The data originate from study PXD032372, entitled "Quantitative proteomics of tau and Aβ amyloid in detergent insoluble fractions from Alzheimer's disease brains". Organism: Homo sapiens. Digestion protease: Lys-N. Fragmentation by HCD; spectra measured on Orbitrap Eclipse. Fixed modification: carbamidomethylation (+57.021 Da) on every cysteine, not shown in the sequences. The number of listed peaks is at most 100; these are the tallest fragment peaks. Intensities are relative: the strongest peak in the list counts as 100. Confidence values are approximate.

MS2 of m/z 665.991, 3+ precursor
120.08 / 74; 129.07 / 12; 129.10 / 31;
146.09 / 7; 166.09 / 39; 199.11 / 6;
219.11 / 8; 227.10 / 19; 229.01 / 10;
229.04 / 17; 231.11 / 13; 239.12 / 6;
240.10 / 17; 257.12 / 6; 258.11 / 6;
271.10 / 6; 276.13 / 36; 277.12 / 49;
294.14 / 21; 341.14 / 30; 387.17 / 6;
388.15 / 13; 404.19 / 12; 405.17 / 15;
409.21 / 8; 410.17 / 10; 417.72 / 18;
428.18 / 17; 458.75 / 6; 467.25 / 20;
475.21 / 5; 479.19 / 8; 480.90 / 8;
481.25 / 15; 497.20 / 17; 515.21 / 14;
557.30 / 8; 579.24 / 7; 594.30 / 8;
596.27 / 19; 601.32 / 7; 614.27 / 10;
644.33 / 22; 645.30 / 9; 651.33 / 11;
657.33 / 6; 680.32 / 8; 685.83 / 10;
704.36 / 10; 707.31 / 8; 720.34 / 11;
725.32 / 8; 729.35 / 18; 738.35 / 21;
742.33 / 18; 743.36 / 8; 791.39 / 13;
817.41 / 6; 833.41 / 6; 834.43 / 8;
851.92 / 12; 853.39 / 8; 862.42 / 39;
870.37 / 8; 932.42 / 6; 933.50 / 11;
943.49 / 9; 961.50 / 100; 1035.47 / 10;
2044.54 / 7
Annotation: 166.09 [y(1)] | 294.14 [y(2)] | 1035.47 [y(9)] | 644.33 [b(5)] | 791.39 [b(6)] | 862.42 [b(7)] | 961.50 [b(8)] | 481.25 [b(8)^2] | 594.30 [b(10)^2] | 651.33 [b(11)^2] | 738.35 [b(13)^2] | 851.92 [b(15)^2] | 276.13 [y(2)-H2O] | 277.12 [y(2)-NH3] | 404.19 [y(3)-H2O] | 405.17 [y(3)-NH3] | 943.49 [b(8)-H2O] | 685.83 [b(12)-H2O^2] | 729.35 [b(13)-H2O^2] | 834.43 [a(7)] | 933.50 [a(8)] | 199.11 [internal PE-CO] | 219.11 [internal FA] | 227.10 [internal PE] | 257.12 [internal QQ] | 341.14 [internal PEN] | 428.18 [internal PENS] | 515.21 [internal PENSS] | 120.08 [imm F]
Ranked matches: {"KEKEEFAVPENSSVQQF": "very high"}
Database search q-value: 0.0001; Measured neutral mass: 1994.951 Da